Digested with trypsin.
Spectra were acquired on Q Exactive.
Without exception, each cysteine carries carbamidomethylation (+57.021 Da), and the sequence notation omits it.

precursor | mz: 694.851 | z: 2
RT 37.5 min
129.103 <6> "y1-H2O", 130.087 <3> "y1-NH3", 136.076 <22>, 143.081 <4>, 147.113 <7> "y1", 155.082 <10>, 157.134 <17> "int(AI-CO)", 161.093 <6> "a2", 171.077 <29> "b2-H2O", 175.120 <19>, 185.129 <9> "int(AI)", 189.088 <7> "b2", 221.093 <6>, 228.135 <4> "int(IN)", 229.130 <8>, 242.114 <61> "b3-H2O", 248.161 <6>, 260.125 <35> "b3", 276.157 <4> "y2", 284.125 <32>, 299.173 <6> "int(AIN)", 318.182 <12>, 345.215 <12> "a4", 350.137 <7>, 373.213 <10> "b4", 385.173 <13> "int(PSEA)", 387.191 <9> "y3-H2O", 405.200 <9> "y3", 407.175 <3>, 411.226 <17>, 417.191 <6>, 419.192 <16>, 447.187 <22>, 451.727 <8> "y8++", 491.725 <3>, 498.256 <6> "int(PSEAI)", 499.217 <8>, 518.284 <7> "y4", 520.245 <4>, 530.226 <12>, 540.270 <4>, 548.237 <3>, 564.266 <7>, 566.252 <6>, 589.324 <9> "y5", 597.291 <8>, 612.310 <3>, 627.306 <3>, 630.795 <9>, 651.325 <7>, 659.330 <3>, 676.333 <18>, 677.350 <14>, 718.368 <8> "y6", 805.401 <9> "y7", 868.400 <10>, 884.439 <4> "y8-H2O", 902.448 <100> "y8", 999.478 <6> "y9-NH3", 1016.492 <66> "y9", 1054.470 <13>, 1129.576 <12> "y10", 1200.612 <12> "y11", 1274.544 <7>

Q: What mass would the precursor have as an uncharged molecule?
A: 1387.687 Da. Working: subtract the proton mass 1.00728 from the m/z, then multiply by 2.

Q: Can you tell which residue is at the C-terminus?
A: Lysine (K).

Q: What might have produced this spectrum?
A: STAINPSEAIEEK 99%